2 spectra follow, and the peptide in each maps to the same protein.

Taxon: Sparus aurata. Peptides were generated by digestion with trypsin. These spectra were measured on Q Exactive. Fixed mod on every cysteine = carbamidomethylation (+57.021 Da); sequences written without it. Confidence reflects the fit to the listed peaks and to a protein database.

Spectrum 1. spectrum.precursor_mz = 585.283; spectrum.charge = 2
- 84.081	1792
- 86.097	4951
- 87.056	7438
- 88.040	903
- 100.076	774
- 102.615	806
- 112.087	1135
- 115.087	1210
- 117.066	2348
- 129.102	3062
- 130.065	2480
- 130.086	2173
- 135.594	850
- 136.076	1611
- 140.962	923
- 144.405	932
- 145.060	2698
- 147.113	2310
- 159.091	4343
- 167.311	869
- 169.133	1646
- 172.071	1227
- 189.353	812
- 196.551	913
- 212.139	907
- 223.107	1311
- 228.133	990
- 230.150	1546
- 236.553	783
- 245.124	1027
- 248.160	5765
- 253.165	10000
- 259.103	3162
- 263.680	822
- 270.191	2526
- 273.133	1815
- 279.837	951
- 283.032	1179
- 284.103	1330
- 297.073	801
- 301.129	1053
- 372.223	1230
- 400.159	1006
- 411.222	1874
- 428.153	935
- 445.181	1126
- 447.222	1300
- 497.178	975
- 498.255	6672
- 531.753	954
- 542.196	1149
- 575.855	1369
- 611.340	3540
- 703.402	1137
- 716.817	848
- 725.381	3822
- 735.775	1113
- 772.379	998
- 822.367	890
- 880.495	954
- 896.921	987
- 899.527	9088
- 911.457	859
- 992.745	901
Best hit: SGNWNISYTK
Estimated confidence: confident
Alternatives: none found
Marked peaks:
ion	m/z
imm. K-NH3	84.08
imm. L/I	86.10
imm. N	87.06
a2	117.07
y1-H2O	129.10
y1-NH3	130.09
imm. Y	136.08
b2	145.06
y1	147.11
imm. W	159.09
int(GN)	172.07
int(NI)	228.13
y2-H2O	230.15
y2	248.16
b3	259.10
int(NW-CO)	273.13
int(NW)	301.13
y3	411.22
b4-NH3	428.15
b4	445.18
y4	498.26
b5-NH3	542.20
y5	611.34
y6	725.38
y7	911.46

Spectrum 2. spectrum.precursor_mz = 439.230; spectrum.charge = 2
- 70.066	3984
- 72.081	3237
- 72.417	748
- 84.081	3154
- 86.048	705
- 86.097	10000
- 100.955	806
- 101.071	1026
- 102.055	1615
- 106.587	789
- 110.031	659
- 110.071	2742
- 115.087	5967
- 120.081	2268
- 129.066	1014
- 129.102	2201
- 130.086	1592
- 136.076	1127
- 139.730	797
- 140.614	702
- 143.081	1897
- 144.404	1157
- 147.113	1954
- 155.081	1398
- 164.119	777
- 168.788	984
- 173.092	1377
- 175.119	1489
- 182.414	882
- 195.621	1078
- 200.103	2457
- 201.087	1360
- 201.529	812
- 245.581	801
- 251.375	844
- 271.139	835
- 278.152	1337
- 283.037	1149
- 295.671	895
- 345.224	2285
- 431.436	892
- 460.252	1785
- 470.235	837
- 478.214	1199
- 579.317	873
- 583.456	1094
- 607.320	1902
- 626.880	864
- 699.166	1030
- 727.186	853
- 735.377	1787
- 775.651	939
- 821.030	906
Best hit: AAGAFDAVR
Estimated confidence: confident
Alternatives: none found
Marked peaks:
ion	m/z
imm. V	72.08
a2	115.09
imm. F	120.08
b2	143.08
y1	175.12
b3	200.10
b4	271.14
y3	345.22
y4	460.25
y5	607.32
y7	735.38

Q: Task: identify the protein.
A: C-1-tetrahydrofolate synthase, cytoplasmic (MTHFD1, A0A671XDP8).

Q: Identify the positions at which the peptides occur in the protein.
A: SGNWNISYTK (299-308), AAGAFDAVR (777-785).

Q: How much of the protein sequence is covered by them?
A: Coverage 2% (19/936 residues).